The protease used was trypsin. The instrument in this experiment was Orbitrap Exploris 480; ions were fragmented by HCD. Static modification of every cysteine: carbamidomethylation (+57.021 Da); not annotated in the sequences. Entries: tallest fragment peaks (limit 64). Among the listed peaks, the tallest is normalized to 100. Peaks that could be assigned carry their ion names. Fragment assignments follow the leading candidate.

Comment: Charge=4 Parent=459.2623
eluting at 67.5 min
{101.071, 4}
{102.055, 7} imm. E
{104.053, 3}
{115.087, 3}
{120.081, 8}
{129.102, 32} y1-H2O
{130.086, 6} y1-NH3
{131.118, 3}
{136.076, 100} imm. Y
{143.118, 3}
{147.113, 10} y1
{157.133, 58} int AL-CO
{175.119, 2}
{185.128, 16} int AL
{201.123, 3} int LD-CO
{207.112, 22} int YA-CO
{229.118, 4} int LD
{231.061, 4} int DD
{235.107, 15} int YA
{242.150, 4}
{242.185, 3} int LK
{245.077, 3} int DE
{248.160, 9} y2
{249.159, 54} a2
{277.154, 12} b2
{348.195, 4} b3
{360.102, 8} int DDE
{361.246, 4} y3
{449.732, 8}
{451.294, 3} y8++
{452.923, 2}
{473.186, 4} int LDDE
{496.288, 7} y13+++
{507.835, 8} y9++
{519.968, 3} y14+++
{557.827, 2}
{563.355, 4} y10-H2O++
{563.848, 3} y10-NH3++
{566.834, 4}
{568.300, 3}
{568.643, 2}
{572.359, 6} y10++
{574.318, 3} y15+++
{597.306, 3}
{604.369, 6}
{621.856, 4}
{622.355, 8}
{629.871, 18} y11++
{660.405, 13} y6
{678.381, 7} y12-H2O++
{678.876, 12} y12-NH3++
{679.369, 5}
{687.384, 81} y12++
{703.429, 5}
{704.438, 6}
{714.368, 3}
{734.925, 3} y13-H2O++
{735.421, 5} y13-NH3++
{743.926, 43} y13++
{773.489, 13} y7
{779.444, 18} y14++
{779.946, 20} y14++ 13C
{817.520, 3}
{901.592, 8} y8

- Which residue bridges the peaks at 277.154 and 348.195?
  The separation is 71.041, consistent with alanine (A) at residue mass 71.037.

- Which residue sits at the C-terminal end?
  Lysine [K].

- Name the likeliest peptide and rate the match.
  LYALDDELKLGNKLTK
Confidence: 99%

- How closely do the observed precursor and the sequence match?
  The computed m/z is 459.2635; the error is therefore -2.5 ppm.

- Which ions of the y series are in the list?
  y1, y2, y3, y6, y7, y8, y9, y10, y11, y12, y13, y14 and y15.